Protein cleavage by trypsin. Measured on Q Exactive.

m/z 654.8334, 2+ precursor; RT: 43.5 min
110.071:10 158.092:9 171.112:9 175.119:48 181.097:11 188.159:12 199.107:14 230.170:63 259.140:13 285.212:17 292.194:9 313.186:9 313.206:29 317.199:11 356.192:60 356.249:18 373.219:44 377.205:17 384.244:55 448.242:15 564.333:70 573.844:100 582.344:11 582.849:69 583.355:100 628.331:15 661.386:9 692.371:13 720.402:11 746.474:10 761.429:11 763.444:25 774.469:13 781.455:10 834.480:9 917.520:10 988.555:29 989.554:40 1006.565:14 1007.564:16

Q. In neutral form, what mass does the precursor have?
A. 1307.652 Da; that is (m/z − 1.00728) times 2.

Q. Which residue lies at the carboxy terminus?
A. Arginine, symbol R.

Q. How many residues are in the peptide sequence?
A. It contains 9 residues.

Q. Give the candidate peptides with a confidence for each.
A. (tmt)-M(ox)APT(ph)PIPTR
Match confidence: 0.99

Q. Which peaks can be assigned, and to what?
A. 158.092 -> y1-NH3 | 175.119 -> y1 | 230.170 -> whole tag | 259.140 -> y2-NH3 | 356.192 -> y3-NH3 | 373.219 -> y3 | 377.205 -> b1 | 384.244 -> b2-CH4SO | 448.242 -> b2 | 583.355 -> y5 | 628.331 -> b4-H3PO4 | 763.444 -> y7-H3PO4 | 834.480 -> y8-H3PO4

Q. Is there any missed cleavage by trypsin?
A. No.

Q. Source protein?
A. Drebrin (DBN1, Q16643), residues 328 to 336.

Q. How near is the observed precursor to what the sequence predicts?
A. The computed m/z is 654.8329; the error is therefore +0.8 ppm.

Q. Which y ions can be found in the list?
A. y1, y3 and y5.